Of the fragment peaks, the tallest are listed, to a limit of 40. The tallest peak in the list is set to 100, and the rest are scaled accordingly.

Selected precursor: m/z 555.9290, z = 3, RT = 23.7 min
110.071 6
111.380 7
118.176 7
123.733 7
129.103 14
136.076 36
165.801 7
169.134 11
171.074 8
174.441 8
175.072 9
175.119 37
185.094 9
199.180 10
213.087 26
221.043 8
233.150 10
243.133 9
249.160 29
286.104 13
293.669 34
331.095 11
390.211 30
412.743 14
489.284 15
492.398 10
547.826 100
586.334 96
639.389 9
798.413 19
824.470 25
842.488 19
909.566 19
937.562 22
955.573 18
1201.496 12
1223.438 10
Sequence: YLSSDTSNPDPVGSAR
Match probability: 0.90
Modified residues: none; Chemical formula: C69H108N20O28; Monoisotopic mass: 1664.7642 Da; Taxon: Drosophila melanogaster; Precursor neutral mass: 1664.765 Da
Peak annotations: 175.119 (y1), 390.211 (y4), 489.284 (y5), 586.334 (y6), 293.669 (y6²⁺), 798.413 (y8), 249.160 (a2), 175.072 (internal-SS), 185.094 (internal-PD-CO), 213.087 (internal-PD), 136.076 (imm. Y)

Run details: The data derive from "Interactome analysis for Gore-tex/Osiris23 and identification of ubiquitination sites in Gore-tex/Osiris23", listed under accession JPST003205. Species of origin: Drosophila melanogaster. Sample conditions: strain: Schneider 2 (S2) cells; material: cultured cells; medium: Sf-900II serum-free medium. For digestion, trypsin was used.